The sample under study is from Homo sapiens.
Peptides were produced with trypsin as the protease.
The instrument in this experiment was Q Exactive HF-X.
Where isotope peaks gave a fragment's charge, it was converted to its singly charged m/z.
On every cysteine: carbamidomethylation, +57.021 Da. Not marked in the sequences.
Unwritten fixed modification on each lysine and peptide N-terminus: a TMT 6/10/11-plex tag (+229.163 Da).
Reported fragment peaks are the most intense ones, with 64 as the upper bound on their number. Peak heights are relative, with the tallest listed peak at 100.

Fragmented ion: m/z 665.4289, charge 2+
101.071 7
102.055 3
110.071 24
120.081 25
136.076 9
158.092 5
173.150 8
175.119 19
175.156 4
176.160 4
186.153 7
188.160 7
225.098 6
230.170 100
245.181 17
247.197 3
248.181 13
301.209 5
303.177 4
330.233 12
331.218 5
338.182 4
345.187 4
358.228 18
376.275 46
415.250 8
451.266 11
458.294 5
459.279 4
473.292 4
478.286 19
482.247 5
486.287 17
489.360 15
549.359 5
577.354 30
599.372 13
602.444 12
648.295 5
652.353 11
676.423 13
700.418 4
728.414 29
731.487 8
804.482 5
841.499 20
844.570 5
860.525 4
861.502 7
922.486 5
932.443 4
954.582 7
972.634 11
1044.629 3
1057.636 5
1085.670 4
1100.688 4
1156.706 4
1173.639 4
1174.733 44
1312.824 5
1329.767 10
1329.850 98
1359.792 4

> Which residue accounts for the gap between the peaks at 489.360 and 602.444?
Observed 113.084, residue mass 113.084, matched to leucine or isoleucine (L/I).

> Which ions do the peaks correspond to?
101.071 = Imm-Q, 102.055 = Imm-E, 230.170 = whole tag, 330.233 = a1, 358.228 = b1, 376.275 = y1, 415.250 = b2, 458.294 = a3, 486.287 = b3, 489.360 = y2, 599.372 = b4, 602.444 = y3, 700.418 = a5, 728.414 = b5, 731.487 = y4, 841.499 = b6, 844.570 = y5, 954.582 = b7, 972.634 = y7, 1329.850 = precursor

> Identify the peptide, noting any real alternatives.
QGALELIK
Match confidence: 99%
Close rivals: n/a

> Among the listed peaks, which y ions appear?
y1, y2, y3, y4, y5 and y7.

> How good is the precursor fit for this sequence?
That is an error of -0.1 ppm, since the calculated m/z is 665.4289.

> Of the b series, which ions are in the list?
b1, b2, b3, b4, b5, b6 and b7.